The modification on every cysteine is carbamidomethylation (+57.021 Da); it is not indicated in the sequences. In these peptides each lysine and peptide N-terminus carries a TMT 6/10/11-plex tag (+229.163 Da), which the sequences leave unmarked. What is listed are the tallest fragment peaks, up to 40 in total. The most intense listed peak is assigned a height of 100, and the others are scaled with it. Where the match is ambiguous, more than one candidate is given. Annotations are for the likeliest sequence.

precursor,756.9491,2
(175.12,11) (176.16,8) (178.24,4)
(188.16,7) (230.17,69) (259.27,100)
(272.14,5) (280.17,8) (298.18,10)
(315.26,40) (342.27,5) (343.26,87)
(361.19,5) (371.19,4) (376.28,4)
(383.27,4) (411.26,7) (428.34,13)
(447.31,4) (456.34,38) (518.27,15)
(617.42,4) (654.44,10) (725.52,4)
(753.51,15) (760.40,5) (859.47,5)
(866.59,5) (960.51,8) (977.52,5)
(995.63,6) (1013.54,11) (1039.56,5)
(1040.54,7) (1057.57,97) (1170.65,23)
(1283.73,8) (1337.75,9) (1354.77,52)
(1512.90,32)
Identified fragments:
mz,ion
175.12,y_1 +R
518.27,y_4 +QTN
760.40,y_6 +IE
859.47,y_7 +V
960.51,y_8 +T
1057.57,y_9 +P
1170.65,y_10 +I
343.26,b_1 +L
456.34,b_2 +I
654.44,b_4 +PT
753.51,b_5 +V
866.59,b_6 +I
995.63,b_7 +E
272.14,y_2-NH3
1039.56,y_9-H2O
1040.54,y_9-NH3
315.26,a_1
428.34,a_2
725.52,a_5
1512.90,prec
280.17,int. PTV-H2O
298.18,int. PTV
371.19,int. IEQ
411.26,int. IPTV
230.17,whole tag
Likeliest peptide: LIPTVIEQTNR (prob. 99%)
Mods: only the fixed ones | Monoisotopic mass: 1511.8874 Da | Error: -2.5 ppm | Share of listed intensity explained: 70% | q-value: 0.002 | Source protein: ATP-dependent Clp protease proteolytic subunit (clpP, P80244) | Residues the ladder does not order: Q8-N10

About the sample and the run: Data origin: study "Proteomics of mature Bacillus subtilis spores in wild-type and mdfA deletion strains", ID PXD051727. The biological source of the sample is Bacillus subtilis PY79. Conditions of this sample: strain: PY79; material: mature spores; extract: high pH reversed-phase peptide fraction; fraction: 5. For digestion, trypsin was used. Note that the instrument was Orbitrap Fusion.